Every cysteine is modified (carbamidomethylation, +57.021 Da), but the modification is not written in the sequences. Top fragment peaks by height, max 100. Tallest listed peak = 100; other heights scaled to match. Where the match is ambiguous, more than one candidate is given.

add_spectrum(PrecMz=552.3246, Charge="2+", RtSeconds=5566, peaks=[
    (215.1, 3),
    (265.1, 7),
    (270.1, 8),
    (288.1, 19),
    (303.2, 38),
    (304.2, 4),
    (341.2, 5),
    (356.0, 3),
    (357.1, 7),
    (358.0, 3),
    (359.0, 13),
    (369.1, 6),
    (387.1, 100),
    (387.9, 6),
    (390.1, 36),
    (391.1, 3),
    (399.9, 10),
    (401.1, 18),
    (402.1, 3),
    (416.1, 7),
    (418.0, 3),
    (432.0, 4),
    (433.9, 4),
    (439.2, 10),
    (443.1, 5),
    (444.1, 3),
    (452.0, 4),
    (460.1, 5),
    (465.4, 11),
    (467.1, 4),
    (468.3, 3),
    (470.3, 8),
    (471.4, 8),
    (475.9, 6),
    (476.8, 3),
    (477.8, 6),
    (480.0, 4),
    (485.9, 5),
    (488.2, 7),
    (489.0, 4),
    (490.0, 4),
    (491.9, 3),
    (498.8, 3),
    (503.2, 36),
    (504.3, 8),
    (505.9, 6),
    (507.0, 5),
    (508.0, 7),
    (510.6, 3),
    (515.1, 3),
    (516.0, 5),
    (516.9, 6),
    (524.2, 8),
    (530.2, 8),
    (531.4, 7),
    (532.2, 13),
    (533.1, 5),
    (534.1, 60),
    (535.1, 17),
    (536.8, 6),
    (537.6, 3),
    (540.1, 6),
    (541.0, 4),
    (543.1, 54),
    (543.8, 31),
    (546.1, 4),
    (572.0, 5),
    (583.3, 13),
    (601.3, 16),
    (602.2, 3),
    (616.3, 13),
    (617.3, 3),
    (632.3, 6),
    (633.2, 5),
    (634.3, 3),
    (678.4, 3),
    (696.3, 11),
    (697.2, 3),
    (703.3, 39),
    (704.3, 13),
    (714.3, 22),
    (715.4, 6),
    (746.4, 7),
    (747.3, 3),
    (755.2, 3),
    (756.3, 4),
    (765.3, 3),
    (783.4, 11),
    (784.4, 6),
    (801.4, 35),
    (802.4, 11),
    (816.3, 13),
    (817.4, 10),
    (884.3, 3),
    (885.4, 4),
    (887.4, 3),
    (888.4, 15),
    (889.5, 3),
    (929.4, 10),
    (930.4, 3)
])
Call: SSLLSLISGAR
Confidence in the match: 0.99
Mods: none
Formula: C47H86N14O16
Calculated mass: 1102.6346 Da
Matched intensity: 45%
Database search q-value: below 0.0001
Protein match: Ribosome-associated ATPase (rbbA, P37624)
Annotation: [(270.1, "b3-H2O"), (288.1, "b3"), (303.2, "y3"), (390.1, "y4"), (391.1, "y4 13C"), (401.1, "b4"), (402.1, "b4 13C"), (465.4, "y9 2+"), (488.2, "b5"), (503.2, "y5"), (504.3, "y5 13C"), (543.1, "p-H2O 2+"), (583.3, "b6-H2O"), (601.3, "b6"), (602.2, "b6 13C"), (616.3, "y6"), (617.3, "y6 13C"), (696.3, "b7-H2O"), (697.2, "b7-H2O 13C"), (703.3, "y7"), (704.3, "y7 13C"), (714.3, "b7"), (715.4, "b7 13C"), (783.4, "b8-H2O"), (784.4, "b8-H2O 13C"), (801.4, "b8"), (802.4, "b8 13C"), (816.3, "y8"), (929.4, "b10 or y9")]

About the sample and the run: Source organism: Escherichia coli. Conditions of this sample: method: C18 nanoLC, Orbitrap Fusion Lumos, positive mode, DDA CID. Enzymatic digestion was performed using trypsin. Ion dissociation was performed by CID. Fragments were measured at unit resolution, so match them within 0.5 m/z.